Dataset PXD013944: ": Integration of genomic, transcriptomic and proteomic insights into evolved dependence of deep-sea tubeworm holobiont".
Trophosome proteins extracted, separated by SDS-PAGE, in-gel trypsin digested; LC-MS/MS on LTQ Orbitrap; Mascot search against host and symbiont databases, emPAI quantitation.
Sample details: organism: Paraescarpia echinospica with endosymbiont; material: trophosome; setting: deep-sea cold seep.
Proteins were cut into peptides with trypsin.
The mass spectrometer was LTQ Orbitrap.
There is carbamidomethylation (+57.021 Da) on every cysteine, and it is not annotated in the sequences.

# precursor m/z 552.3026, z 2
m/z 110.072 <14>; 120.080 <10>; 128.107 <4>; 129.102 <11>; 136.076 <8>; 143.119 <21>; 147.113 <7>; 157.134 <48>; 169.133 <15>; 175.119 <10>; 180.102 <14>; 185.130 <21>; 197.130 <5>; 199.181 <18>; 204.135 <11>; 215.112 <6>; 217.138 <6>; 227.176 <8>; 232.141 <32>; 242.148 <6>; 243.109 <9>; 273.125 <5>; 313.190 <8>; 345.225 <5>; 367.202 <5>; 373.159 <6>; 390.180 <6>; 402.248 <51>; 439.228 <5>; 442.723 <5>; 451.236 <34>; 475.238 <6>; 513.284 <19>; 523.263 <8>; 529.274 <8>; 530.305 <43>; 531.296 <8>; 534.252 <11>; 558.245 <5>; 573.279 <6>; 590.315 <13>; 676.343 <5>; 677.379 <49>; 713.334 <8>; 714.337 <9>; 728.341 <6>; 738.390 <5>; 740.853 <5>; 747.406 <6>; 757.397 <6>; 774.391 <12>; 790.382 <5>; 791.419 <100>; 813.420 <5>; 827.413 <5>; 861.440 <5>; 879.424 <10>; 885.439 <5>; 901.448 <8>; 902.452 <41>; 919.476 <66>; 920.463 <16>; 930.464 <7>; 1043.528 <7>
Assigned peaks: 175.119 is y1 +R, 232.141 is y2 +G, 345.225 is y3 +I, 402.248 is y4 +G, 530.305 is y5 +Q, 677.379 is y6 +F, 791.419 is y7 +N, 919.476 is y8 +Q, 185.130 is b2 +AL, 313.190 is b3 +Q, 215.112 is y2-NH3, 513.284 is y5-NH3, 774.391 is y7-NH3, 902.452 is y8-NH3, 157.134 is a2, 243.109 is internal-QN, 390.180 is internal-QNF, 120.080 is imm. F
Proposed sequence: ALQNFQGIGR
Match probability: 99%
Monoisotopic mass: 1102.5883 Da | Matched intensity: 57% | Backbone bonds with an ion: 8 of 9 | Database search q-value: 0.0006 | Measured neutral mass: 1102.591 Da